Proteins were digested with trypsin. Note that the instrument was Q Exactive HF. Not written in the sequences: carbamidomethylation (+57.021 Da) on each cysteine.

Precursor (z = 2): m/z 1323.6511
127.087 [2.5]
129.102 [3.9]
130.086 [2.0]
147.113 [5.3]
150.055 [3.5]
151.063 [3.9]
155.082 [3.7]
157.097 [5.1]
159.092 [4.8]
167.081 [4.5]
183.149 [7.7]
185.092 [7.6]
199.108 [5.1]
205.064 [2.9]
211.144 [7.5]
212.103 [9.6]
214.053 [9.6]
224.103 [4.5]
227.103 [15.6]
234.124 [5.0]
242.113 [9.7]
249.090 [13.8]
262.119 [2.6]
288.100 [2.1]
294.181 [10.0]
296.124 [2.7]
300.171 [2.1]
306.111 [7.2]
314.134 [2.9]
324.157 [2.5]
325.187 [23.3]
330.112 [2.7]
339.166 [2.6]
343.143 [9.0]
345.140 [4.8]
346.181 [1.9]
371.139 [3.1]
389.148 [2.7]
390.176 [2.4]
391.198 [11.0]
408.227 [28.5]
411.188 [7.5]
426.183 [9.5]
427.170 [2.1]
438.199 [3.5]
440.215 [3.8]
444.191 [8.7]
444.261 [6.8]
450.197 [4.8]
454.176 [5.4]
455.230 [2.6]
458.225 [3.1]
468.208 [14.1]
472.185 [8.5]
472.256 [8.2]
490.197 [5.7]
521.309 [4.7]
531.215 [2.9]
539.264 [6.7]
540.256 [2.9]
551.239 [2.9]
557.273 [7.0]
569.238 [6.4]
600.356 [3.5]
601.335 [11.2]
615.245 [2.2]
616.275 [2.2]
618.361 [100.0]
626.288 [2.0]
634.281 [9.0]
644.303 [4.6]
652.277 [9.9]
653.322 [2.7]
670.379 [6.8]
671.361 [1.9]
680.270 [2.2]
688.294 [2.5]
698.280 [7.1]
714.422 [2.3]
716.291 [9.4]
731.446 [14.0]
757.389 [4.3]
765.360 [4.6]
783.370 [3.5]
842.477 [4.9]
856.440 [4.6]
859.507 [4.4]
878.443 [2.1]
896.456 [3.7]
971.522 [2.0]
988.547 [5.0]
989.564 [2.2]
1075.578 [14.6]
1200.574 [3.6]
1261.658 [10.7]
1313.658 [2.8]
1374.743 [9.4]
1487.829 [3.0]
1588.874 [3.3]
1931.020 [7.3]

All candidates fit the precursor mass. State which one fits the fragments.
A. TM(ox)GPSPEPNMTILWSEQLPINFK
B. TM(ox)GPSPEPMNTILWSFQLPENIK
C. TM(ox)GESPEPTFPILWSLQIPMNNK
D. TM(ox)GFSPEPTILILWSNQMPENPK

Best fit: A

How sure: confident
Annotation: y5 (618.36) | y3 (408.23) | PIN internal (325.19) | PE internal (227.10) | y9 (1075.58) | y6 (731.45) | b2 (249.09) | y5-NH3 (601.34) | y3-NH3 (391.20) | y10 (1261.66) | y2 (294.18) | b3-CH4SO (242.11) | PN internal (212.10) | y11 (1374.74) | b7 (716.29) | PNM internal (343.14) | PNMT internal (444.19) | b5-H2O (472.19) | PINF internal (472.26) | LP-CO internal (183.15) | b2-CH4SO (185.09) | LP internal (211.14) | PSPE internal (411.19) | y16 (1931.02) | b3 (306.11) | b7-H2O (698.28) | PNMTI internal (557.27) | b6-H2O (569.24) | b5 (490.20) | y1 (147.11) | PE-CO internal (199.11) | y8 (988.55) | NF-CO internal (234.12) | y7-NH3 (842.48) | SEQ internal (345.14) | imm. W (159.09) | y4 (521.31) | y7 (859.51) | y1-H2O (129.10) | GP internal (155.08) | PEPN internal (438.20) | y13 (1588.87) | SEQL internal (458.23) | y12 (1487.83) | M(ox)G internal (205.06) | SPE internal (314.13) | SPE-H2O internal (296.12) | M(ox)GPS internal (389.15) | NF internal (262.12) | b4-CH4SO (339.17) | GP-CO internal (127.09) | PEP internal (324.16) | a7 (688.29) | y6-NH3 (714.42) | b3-H2O (288.10) | LW internal (300.17) | y1-NH3 (130.09) | y8-NH3 (971.52) | MTI internal (346.18)